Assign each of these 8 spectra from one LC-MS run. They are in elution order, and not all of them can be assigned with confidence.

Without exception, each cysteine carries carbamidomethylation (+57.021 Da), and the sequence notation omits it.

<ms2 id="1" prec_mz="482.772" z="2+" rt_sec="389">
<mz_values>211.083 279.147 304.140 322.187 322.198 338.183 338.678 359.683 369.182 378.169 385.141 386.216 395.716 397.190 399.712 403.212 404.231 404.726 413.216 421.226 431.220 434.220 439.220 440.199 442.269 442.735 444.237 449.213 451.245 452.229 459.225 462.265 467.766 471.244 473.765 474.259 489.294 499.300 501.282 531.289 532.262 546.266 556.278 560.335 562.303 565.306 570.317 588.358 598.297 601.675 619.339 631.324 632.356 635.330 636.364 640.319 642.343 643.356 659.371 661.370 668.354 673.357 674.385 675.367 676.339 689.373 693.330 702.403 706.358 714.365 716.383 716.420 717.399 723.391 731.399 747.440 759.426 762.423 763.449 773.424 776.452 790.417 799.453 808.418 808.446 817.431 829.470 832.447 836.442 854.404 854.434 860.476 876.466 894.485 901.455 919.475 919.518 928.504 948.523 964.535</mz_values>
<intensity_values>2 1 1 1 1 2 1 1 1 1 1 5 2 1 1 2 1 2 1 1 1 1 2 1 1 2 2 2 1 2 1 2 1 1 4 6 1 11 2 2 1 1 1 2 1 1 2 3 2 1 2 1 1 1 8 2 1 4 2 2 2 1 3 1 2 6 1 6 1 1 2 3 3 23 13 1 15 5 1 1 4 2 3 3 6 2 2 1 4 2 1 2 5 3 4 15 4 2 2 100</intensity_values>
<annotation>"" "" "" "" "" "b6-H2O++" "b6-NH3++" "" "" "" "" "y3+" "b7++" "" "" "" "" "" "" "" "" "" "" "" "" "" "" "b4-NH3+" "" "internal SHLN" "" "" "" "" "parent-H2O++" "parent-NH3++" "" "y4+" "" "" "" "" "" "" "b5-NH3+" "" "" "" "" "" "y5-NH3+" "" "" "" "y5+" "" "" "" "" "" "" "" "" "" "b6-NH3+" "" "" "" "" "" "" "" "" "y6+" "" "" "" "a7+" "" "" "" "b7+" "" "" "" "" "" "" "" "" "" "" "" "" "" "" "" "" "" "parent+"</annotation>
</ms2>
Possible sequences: {"QLSHLNPR": "likely"}

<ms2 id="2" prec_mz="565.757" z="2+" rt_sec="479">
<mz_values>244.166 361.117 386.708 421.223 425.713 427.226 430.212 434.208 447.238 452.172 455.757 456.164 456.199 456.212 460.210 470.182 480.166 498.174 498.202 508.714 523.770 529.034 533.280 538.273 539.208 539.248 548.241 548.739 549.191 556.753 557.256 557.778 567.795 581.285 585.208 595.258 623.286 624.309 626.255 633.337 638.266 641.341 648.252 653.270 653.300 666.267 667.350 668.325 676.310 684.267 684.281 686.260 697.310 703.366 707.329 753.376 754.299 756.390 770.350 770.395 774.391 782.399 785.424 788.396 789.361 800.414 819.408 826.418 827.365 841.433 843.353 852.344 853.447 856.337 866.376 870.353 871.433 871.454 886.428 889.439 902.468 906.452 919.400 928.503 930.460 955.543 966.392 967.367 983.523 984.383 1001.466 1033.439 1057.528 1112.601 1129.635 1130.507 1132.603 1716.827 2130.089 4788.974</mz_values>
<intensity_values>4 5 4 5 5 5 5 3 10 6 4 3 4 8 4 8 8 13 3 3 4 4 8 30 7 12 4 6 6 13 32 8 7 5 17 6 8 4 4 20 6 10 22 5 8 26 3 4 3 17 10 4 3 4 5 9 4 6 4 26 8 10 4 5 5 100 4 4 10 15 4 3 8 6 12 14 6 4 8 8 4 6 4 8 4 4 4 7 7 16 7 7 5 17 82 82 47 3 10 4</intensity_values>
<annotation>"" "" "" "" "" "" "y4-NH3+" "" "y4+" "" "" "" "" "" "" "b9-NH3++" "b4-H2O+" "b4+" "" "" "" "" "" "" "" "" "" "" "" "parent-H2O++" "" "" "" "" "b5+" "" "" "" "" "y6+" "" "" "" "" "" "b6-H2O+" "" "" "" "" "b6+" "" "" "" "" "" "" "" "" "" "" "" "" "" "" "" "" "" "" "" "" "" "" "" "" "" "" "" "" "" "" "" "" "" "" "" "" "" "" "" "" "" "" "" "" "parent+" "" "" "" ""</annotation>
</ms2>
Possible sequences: {"HAECSVNSAR": "long shot"}

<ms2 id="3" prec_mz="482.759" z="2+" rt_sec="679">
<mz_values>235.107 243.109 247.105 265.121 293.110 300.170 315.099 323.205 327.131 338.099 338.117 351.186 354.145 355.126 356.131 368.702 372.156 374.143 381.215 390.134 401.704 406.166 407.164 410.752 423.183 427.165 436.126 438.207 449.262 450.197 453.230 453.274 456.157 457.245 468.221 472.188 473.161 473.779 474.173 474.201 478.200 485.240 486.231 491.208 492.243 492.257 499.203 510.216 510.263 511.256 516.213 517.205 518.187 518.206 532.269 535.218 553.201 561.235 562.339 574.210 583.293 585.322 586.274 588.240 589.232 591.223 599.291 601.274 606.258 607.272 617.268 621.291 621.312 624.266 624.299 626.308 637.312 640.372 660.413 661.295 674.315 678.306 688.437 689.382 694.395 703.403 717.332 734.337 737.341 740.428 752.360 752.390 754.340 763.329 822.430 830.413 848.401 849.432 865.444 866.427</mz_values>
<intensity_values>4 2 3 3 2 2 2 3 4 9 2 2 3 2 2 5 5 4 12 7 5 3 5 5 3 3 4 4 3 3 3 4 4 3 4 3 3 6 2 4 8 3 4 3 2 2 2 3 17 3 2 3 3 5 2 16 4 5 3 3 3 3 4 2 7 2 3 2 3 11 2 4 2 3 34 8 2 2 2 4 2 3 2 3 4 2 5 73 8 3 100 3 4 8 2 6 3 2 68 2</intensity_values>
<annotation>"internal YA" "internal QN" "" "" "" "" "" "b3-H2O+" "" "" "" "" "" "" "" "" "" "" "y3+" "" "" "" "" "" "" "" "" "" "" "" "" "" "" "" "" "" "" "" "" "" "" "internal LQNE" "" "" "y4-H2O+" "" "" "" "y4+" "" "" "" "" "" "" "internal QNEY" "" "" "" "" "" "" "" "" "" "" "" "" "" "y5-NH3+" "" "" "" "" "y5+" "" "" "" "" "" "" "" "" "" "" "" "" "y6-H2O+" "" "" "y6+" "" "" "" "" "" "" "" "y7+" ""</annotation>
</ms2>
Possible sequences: {"VLQNEYAK": "very likely"}
PTMs: none | Molecular formula: C43H69N11O14 | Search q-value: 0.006 | Residues the ladder does not order: Y6-K8

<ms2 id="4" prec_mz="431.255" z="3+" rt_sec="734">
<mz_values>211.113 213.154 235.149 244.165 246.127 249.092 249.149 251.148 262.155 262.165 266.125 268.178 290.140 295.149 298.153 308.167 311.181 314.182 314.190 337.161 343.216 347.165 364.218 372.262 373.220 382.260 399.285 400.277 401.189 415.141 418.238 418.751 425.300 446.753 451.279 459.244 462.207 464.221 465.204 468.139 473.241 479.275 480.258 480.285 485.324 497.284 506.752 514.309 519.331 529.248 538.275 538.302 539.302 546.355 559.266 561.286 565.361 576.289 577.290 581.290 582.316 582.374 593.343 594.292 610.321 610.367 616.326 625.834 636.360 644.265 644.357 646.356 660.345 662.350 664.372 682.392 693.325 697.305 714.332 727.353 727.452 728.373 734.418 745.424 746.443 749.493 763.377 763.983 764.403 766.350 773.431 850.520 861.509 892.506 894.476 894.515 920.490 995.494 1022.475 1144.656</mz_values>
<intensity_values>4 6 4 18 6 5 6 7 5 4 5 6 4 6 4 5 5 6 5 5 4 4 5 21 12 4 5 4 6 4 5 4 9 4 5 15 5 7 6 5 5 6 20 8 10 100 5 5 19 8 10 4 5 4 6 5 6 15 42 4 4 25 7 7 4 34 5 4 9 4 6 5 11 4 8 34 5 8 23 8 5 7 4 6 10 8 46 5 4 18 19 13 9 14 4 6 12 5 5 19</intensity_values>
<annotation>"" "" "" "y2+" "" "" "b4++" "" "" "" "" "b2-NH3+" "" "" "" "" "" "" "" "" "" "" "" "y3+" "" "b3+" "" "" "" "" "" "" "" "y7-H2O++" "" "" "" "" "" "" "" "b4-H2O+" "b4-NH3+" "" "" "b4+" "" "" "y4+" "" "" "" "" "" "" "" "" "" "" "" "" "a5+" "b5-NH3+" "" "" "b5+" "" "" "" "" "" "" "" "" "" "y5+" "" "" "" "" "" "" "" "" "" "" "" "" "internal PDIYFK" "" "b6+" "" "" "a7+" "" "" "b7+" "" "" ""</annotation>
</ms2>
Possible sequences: {"RKPDIYFKPK": "very likely"}
PTMs: none | Molecular formula: C62H98N16O14 | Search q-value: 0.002 | Residues the ladder does not order: R1-P3, P9-K10

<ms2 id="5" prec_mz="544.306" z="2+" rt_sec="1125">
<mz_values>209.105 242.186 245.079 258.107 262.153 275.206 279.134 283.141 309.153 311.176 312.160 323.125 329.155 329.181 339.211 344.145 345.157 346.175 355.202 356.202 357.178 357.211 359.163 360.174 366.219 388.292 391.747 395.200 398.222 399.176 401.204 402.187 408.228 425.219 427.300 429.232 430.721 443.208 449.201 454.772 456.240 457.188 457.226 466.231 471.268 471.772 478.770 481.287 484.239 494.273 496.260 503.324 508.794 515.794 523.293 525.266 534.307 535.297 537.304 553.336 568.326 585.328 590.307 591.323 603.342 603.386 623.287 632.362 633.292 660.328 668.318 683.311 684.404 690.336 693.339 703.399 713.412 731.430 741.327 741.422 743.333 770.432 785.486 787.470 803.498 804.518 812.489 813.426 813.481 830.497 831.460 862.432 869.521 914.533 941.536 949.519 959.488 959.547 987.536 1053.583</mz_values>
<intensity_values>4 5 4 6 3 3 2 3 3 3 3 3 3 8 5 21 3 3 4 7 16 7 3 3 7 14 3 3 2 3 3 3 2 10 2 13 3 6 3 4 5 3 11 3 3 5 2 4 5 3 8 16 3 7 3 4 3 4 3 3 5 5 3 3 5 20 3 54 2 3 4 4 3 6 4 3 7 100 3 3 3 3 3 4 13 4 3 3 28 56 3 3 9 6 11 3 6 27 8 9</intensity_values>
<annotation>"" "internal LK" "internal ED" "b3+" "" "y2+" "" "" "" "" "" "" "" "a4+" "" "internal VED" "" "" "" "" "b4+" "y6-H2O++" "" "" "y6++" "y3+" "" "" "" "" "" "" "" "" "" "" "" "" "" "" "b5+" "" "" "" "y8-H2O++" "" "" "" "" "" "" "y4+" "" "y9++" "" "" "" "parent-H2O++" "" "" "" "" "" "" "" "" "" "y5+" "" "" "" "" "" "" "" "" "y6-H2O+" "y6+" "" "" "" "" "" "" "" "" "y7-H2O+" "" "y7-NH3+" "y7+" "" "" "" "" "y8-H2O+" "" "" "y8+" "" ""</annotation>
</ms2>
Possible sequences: {"GAEVVEDLKK": "near certain"}
PTMs: none | Molecular formula: C47H82N12O17 | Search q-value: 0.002 | Residues the ladder does not order: none

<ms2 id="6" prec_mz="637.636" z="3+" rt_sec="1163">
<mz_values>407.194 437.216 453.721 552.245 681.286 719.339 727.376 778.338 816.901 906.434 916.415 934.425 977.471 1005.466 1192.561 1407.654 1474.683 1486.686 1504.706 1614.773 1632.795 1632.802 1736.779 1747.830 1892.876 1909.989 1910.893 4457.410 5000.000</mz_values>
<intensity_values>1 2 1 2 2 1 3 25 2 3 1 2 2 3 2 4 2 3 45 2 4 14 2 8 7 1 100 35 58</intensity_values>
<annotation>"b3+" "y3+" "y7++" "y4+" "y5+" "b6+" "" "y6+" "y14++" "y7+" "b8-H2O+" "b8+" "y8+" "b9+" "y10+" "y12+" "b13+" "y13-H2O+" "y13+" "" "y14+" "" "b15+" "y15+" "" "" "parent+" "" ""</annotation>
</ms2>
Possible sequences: {"YDKPSQNTAKPEDFDR": "very likely"}
PTMs: none | Molecular formula: C82H123N23O30 | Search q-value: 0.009 | Residues the ladder does not order: S5-Q6, N7-T8, F14-D15

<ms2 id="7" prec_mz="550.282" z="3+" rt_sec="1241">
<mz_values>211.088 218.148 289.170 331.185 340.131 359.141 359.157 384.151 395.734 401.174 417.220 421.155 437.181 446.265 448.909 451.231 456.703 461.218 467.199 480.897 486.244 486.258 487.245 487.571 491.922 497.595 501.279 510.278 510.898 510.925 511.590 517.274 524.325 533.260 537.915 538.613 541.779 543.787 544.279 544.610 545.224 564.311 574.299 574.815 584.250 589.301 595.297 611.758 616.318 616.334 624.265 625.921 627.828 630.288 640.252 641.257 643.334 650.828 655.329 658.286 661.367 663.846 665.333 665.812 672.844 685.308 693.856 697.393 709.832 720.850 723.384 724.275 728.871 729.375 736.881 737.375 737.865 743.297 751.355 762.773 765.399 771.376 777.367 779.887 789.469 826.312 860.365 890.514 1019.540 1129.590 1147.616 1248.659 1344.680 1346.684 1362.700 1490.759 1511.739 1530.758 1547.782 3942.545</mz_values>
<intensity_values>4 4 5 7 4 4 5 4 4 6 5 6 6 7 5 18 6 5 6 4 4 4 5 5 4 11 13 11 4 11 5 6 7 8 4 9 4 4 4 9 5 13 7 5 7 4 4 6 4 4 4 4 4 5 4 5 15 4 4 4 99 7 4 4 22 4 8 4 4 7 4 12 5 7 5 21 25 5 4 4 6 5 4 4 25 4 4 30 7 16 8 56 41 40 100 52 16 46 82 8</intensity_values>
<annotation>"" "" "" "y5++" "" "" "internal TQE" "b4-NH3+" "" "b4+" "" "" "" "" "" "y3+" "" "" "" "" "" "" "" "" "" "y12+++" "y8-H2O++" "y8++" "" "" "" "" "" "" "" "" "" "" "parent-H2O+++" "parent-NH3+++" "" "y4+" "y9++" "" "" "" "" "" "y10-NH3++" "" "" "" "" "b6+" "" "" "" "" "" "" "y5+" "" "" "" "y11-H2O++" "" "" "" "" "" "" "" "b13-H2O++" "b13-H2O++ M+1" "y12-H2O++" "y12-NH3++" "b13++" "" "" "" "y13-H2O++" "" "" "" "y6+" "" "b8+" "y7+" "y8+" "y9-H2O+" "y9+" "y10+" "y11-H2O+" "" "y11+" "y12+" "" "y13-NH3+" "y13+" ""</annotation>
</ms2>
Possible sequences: {"TGQNTQETKPLFER": "near certain"}
PTMs: none | Molecular formula: C70H113N21O25 | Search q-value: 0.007 | Residues the ladder does not order: F12-E13

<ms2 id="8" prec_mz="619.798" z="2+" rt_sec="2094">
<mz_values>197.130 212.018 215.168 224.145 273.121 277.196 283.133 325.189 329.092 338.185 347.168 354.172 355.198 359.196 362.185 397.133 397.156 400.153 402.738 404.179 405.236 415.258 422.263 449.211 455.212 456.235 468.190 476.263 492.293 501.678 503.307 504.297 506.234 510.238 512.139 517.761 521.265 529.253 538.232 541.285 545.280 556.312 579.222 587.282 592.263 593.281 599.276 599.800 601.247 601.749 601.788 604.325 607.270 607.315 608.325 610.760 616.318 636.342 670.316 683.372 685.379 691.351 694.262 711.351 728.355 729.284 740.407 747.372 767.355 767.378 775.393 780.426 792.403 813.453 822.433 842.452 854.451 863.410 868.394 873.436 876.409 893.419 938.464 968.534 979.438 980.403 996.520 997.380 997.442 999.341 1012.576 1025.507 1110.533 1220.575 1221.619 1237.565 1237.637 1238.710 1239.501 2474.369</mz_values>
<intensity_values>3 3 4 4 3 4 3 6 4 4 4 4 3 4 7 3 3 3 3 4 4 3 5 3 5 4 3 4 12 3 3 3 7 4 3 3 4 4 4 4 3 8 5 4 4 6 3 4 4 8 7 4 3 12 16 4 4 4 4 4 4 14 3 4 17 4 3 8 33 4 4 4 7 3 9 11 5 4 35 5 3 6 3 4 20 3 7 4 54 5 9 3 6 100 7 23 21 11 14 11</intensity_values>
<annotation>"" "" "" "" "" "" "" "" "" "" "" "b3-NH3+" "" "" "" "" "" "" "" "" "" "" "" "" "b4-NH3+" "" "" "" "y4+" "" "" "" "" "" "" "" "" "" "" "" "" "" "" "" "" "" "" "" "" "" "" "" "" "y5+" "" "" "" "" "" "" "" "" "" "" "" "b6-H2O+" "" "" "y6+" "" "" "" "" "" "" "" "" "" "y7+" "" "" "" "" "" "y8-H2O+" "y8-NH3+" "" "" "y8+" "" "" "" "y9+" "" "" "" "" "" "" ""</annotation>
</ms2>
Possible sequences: {"QIETCDAFVR": "near certain"}
PTMs: only the fixed ones | Molecular formula: C52H83N15O18S | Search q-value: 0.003 | Residues the ladder does not order: A7-R10

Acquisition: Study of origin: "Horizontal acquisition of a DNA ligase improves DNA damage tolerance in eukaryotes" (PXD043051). Source species: Adineta vaga. Sample conditions: material: whole animal soluble protein extract. Protein cleavage by trypsin. Analysis was carried out on timsTOF Pro.